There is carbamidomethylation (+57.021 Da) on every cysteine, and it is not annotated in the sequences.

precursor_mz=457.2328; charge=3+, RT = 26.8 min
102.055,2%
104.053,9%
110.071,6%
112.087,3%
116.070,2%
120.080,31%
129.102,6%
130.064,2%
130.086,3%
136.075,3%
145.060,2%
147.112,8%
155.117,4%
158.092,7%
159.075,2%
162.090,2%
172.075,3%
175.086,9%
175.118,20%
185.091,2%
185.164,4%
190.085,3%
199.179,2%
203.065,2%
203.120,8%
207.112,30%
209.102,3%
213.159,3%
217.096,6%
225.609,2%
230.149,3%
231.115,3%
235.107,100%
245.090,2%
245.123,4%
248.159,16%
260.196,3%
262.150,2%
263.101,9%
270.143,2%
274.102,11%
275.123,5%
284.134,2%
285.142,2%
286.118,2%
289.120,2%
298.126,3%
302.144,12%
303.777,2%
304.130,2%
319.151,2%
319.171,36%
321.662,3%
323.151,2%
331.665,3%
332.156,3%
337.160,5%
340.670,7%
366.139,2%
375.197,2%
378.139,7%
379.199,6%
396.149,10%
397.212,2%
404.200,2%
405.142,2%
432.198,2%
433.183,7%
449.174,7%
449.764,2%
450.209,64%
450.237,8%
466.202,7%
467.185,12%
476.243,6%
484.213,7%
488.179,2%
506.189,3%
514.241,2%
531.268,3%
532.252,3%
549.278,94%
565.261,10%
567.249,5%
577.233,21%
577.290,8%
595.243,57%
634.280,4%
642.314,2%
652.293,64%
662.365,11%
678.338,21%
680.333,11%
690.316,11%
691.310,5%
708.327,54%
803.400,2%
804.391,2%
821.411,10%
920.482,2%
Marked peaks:
* 102.055 = a1
* 104.053 = imm(M)
* 110.071 = imm(H)
* 112.087 = imm(R-NH3)
* 145.060 = internal-GS
* 158.092 = y1-NH3
* 175.118 = y1
* 185.164 = internal-IV-CO
* 203.120 = internal-VM-CO
* 209.102 = internal-HA
* 213.159 = internal-IV
* 217.096 = y4-NH3²⁺
* 225.609 = y4²⁺
* 231.115 = internal-VM
* 245.123 = y2-NH3
* 262.150 = y2
* 289.120 = b5-H2O²⁺
* 298.126 = b5²⁺
* 302.144 = y3-NH3
* 319.171 = y3
* 337.160 = internal-HAQ
* 378.139 = b3-H2O
* 396.149 = b3
* 432.198 = y4-H2O
* 433.183 = y4-NH3
* 449.174 = b4-H2O
* 450.209 = y4
* 466.202 = internal-EHAQ
* 467.185 = b4
* 531.268 = y5-H2O
* 532.252 = y5-NH3
* 549.278 = y5
* 567.249 = a5
* 577.233 = b5-H2O
* 595.243 = b5
* 662.365 = y6
* 680.333 = a6
* 690.316 = b6-H2O
* 708.327 = b6
* 803.400 = b7-H2O
* 804.391 = b7-NH3
* 821.411 = b7
* 920.482 = b8
Proposed peptide: EEHAQIIVMGSR
Estimated confidence: firm
Explained intensity: 54% | Cleavages seen: 9 of 11 | Measured neutral mass: 1368.677 Da | Residues whose order the peaks leave open: E1-H3

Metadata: Origin (species): Actinia fragacea. The proteins were cleaved with trypsin. Instrument: Q Exactive HF, HCD.